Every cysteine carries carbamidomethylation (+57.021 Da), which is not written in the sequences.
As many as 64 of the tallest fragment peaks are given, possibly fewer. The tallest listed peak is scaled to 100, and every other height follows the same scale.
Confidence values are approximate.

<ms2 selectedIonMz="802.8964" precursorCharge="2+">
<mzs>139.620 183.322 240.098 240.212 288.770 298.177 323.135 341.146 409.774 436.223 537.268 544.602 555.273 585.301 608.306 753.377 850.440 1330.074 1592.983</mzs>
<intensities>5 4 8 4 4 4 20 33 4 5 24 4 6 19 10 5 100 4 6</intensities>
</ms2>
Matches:
- (pyro)-QQTLTAEPPAPPESR - 90%
PTMs: cyclisation to pyroglutamate on the N-terminus; Calculated mass: 1603.7842 Da; Mass error: -3.7 ppm; Intensity explained: 83%; Bonds covered: 5 of 14; Protein's organism: Verticillium dahliae; Precursor neutral mass: 1603.778 Da; Stretches of unproven order: Q1-Q2, L4-T5, A6-E7, P8-A10, P11-R15
Ion assignments: [(240.098, "b2"), (323.135, "b3-H2O"), (341.146, "b3"), (436.223, "b4-H2O"), (537.268, "b5-H2O"), (555.273, "b5"), (585.301, "y5"), (608.306, "b6-H2O"), (850.440, "y8")]

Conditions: The sample was sourced from Verticillium dahliae JR2. Mycelium grown 5 days in potato dextrose medium; protein extraction, GFP-Trap agarose pull-down, chloroform-methanol extraction, trypsin digest with RapiGest, StageTip cleanup; nanoLC-MS/MS on Q Exactive HF (HCD), MaxQuant/Perseus label-free analysis. Conditions of this sample: strain: JR2; material: mycelium; medium: potato dextrose medium; time: 5 days growth; extract: GFP-Trap pull-down eluate. Proteolytic enzyme: trypsin. MS instrument: Q Exactive HF. Where isotope peaks gave a fragment's charge, it was converted to its singly charged m/z.